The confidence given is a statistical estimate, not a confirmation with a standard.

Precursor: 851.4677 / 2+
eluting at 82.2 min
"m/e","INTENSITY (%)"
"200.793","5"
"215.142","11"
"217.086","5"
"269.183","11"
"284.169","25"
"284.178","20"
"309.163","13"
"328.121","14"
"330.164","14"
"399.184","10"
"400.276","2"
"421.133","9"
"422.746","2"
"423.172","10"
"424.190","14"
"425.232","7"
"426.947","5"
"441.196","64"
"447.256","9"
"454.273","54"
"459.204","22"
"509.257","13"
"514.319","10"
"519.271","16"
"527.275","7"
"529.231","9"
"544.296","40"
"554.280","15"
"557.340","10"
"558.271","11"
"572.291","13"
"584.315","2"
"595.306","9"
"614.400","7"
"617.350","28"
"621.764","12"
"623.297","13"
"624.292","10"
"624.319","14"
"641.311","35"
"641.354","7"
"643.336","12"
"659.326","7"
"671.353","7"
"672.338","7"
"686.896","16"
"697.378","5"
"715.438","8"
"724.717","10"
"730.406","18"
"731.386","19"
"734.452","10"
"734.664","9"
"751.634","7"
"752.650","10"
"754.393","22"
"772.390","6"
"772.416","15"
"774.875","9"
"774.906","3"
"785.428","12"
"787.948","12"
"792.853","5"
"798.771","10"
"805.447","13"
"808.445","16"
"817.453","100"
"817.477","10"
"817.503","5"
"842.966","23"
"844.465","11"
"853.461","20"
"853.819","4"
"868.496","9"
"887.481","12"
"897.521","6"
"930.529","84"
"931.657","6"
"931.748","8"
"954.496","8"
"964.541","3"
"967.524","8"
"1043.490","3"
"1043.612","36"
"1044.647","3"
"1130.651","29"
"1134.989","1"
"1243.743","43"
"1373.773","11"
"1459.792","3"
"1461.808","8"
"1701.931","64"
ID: EISELSLLSLYGIHK (secure, 99%)
Formula: C78H128N18O24
Calculated mass: 1700.9349 Da
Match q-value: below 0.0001
Organism: Bos taurus
Measured neutral mass: 1700.921 Da
Order not fixed by the main ion series: E1-I2, S9-L10, G12-I13, H14-K15
Marked peaks:
284.169  y2
454.273  y4
617.350  y5
817.453  y7
930.529  y8
1043.612  y9
1130.651  y10
1243.743  y11
686.896  y12++
1459.792  y13
730.406  y13++
330.164  b3
459.204  b4
572.291  b5
659.326  b6
772.416  b7
441.196  b4-H2O
554.280  b5-H2O
641.311  b6-H2O
754.393  b7-H2O
954.496  b9-H2O
215.142  a2
544.296  a5
842.966  p-NH3++
1701.931  p
447.256  LYGI internal

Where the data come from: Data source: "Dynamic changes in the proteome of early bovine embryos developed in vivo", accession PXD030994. The sample was prepared from Bos taurus. The sample: strain: Holstein (donor dams); material: pooled embryos; setting: developed in vivo; time: blastocyst. Proteolysis: trypsin. Instrument: timsTOF Pro.